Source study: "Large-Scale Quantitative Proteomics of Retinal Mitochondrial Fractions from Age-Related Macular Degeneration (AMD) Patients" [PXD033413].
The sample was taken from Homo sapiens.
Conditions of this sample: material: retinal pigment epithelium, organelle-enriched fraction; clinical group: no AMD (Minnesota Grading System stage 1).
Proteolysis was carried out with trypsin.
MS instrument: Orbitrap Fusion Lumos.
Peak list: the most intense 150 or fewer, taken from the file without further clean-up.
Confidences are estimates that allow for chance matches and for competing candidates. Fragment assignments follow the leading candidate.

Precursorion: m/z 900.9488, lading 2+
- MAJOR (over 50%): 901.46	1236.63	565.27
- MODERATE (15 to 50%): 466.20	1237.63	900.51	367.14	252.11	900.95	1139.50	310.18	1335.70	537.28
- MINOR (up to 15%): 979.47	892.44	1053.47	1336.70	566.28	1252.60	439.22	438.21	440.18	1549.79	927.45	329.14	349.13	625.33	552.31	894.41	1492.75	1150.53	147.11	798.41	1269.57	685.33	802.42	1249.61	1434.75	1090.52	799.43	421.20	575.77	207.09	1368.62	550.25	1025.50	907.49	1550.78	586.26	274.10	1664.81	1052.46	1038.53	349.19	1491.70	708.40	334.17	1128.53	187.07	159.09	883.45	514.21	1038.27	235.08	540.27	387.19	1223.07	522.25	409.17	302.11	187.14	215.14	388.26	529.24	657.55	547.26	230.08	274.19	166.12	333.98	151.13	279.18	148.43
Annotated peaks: 147.11 y1 +K, 310.18 y2 +Y, 439.22 y3 +E, 552.31 y4 +L, 708.40 y6 +GV, 907.49 y8 +AQ, 1038.53 y9 +M, 1236.63 y11 +PT, 1335.70 y12 +V, 1434.75 y13 +V, 1549.79 y14 +D, 252.11 b2 +HN, 367.14 b3 +D, 466.20 b4 +V, 565.27 b5 +V, 894.41 b8 +PTM, 547.26 b10²⁺ +AQ, 1150.53 b11 +G, 575.77 b11²⁺, 1249.61 b12 +V, 1491.70 b14 +LE, 421.20 y3-H2O, 235.08 b2-NH3, 349.13 b3-H2O, 438.21 a4, 537.28 a5, 892.44 parent-NH3²⁺, 900.95 parent²⁺, 329.14 NDV internal, 529.24 PTMAQ internal, 586.26 PTMAQG internal, 566.28 b5 iso1, 1237.63 y11 iso1, 1336.70 y12 iso1
Rank 1: HNDVVPTMAQGVLEYK
Confidence: 0.70
Other possibilities: HNDVVPTMAQGVIEYK - 0.30
The I/L forms fit the peaks equally well.
Apparently also in the isolation window: ITGDYLC[Carbamidomethyl]SPEENIYK, 2+, precursor 901.42. Ions: 215.14 b2, 387.19 b4, 550.25 b5, 979.47 y8, 1139.50 y9